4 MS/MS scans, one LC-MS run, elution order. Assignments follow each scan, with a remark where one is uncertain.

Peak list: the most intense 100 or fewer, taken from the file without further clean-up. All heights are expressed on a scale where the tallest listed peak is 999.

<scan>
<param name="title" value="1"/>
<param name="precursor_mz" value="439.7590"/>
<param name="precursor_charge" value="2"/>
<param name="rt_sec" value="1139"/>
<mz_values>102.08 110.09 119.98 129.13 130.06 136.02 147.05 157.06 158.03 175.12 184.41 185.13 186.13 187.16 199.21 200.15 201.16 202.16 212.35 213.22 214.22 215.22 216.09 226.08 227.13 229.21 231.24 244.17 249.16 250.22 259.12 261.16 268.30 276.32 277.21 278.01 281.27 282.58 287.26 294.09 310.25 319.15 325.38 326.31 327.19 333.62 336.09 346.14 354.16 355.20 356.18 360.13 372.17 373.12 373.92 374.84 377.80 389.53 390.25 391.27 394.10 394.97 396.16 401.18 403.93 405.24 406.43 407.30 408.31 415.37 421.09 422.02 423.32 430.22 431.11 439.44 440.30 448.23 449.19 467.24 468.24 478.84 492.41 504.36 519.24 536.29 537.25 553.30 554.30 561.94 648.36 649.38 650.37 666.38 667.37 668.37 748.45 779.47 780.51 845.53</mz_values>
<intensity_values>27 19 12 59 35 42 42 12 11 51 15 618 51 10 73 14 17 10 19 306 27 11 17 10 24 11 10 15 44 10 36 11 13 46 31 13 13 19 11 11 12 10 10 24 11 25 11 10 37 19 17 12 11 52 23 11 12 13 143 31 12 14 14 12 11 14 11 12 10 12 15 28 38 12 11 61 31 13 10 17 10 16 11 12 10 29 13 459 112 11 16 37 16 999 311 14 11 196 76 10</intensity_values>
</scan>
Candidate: VLLYNTR (95%)
Elemental formula: C40H67N11O11 | Theoretical neutral mass: 877.5022 Da | Precursor mass error: +1.5 ppm | Intensity explained: 71% | Observed mass: 877.503 Da
Marked peaks:
* 136.02 = Imm-Y
* 175.12 = y1
* 185.13 = a2
* 213.22 = b2
* 259.12 = y2-17
* 276.32 = y2
* 326.31 = b3
* 373.12 = y3-17
* 390.25 = y3
* 391.27 = y3+i
* 536.29 = y4-17
* 537.25 = y4-17+i
* 553.30 = y4
* 554.30 = y4+i
* 649.38 = y5-17
* 650.37 = y5-17+i
* 666.38 = y5
* 667.37 = y5+i
* 779.47 = y6
* 780.51 = y6+i

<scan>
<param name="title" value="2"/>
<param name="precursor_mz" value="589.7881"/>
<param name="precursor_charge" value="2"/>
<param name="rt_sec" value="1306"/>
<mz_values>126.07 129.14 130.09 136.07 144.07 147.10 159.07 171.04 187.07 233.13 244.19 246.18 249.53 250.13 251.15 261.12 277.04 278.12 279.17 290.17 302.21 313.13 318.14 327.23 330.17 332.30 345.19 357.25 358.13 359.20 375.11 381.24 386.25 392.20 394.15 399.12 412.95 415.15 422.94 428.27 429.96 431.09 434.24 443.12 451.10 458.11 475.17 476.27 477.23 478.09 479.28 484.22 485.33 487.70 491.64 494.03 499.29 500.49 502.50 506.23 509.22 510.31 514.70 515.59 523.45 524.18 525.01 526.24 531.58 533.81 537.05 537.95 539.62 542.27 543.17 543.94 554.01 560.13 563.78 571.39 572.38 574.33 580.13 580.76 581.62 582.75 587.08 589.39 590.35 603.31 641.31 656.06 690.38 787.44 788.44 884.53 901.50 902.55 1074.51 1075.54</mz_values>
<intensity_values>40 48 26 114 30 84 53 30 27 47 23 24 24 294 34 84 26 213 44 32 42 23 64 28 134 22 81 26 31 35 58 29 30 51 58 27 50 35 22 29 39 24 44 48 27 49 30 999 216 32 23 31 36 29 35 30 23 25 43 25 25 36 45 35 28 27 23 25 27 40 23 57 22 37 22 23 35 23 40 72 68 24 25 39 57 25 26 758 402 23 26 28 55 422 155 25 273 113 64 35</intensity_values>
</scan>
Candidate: NYNPSDELVK (95%)
Elemental formula: C51H79N13O19 | Theoretical neutral mass: 1177.5615 Da | Precursor mass error: +0.1 ppm | Intensity explained: 28% | Observed mass: 1177.562 Da
Marked peaks:
* 129.14 = y1-18
* 136.07 = Imm-Y
* 147.10 = y1
* 246.18 = y2
* 250.13 = a2
* 261.12 = b2-17
* 278.12 = b2
* 359.20 = y3
* 375.11 = b3-17
* 392.20 = b3
* 603.31 = y5
* 690.38 = y6
* 787.44 = y7
* 788.44 = y7+i
* 901.50 = y8
* 902.55 = y8+i

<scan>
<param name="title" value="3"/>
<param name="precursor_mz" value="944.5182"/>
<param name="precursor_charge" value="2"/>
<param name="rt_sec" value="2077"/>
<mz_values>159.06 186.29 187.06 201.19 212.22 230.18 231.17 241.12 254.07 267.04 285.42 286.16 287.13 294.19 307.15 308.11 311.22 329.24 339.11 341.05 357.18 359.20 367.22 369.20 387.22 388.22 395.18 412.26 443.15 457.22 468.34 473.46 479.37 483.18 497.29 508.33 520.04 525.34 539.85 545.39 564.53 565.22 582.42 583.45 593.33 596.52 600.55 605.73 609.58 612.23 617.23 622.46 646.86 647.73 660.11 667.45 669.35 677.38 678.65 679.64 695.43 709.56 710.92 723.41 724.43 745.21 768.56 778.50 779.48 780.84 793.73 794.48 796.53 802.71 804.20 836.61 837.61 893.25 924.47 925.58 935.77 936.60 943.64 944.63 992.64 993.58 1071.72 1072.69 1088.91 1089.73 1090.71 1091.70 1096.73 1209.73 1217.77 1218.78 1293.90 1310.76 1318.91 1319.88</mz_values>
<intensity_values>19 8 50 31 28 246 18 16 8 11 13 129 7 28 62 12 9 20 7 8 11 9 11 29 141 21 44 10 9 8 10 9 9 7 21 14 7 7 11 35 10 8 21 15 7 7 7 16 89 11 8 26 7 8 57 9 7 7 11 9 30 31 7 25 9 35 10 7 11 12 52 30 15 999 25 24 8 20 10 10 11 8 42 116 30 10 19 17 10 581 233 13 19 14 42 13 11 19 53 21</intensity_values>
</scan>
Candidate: unassigned
Observed mass: 1887.022 Da

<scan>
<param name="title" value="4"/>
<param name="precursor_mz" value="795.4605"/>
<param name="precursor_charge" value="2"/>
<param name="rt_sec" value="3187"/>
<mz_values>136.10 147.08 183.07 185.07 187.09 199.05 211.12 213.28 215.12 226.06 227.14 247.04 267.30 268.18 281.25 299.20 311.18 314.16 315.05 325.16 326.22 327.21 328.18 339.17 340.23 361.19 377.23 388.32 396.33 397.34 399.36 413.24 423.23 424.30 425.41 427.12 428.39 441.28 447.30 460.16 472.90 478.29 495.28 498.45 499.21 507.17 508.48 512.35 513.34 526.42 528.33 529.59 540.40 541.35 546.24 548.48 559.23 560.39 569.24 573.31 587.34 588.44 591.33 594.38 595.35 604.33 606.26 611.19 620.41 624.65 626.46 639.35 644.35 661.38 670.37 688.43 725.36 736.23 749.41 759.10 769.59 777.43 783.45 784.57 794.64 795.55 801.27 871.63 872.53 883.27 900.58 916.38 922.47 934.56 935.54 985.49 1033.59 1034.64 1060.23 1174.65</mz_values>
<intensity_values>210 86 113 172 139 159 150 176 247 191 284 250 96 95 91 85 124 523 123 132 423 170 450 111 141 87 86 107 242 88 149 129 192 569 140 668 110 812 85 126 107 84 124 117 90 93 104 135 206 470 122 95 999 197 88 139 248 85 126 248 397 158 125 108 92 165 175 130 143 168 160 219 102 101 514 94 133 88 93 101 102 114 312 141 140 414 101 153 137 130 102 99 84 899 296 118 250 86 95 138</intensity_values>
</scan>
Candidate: unidentified
Observed mass: 1588.906 Da

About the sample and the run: The protein sample was treated with trypsin for digestion. For these measurements the instrument was LTQ Orbitrap Elite and fragmentation was done by HCD. Fragment m/z values are accurate only to about 0.5.